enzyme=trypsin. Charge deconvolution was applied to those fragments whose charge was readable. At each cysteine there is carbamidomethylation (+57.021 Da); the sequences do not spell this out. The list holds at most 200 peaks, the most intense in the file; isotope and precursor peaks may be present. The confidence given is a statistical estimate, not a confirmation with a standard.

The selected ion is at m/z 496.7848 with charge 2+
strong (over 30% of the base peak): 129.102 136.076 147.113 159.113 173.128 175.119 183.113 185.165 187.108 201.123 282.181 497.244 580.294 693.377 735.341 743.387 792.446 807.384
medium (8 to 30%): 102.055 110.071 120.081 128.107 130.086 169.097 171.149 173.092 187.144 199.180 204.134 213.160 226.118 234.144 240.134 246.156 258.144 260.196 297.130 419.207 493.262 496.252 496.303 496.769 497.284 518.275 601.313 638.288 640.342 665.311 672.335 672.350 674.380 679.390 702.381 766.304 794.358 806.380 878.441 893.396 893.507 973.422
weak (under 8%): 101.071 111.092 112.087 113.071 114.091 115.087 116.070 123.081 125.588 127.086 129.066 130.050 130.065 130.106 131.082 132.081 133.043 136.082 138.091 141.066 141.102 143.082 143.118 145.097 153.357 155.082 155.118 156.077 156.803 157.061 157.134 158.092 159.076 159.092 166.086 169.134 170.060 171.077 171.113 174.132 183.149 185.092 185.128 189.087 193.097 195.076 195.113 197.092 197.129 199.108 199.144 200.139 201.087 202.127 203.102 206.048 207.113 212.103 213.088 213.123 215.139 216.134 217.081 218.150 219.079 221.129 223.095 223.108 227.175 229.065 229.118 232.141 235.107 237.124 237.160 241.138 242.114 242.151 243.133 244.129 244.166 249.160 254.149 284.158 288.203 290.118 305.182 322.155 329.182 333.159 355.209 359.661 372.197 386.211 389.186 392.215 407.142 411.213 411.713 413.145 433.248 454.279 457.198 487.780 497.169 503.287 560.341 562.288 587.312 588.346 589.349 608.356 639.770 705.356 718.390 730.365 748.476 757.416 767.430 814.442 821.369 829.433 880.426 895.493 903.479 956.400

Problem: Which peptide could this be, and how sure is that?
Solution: VTVISTSASK
Chance of being right: 99%
Alternative assignments: none close

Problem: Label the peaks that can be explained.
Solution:
y8	792.446
y7	693.377
y6	580.294
a2	173.128
b2	201.123
b3-H2O	282.181
y1	147.113
y1-H2O	129.102
b2-H2O	183.113
y1-NH3	130.086
y5	493.262
y2	234.144
y3	305.182
a2 isotope	174.132
b2 isotope	202.127
y4	392.215
p-H2O 2+	487.780
y2-H2O	216.134
y6-H2O	562.288

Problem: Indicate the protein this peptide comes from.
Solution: 8-hydroxygeraniol dehydrogenase-like (LOC104211825, A0A1U7VAF1, Nicotiana sylvestris), residues 210 to 219; the same sequence is also encoded elsewhere (other genes: 5).

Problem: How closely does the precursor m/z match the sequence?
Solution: From the calculated m/z, 496.7848, an error of +0.1 ppm follows.

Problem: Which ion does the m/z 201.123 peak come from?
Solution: m/z 201.123: b2, the first 2 residues (VT), charge 1+.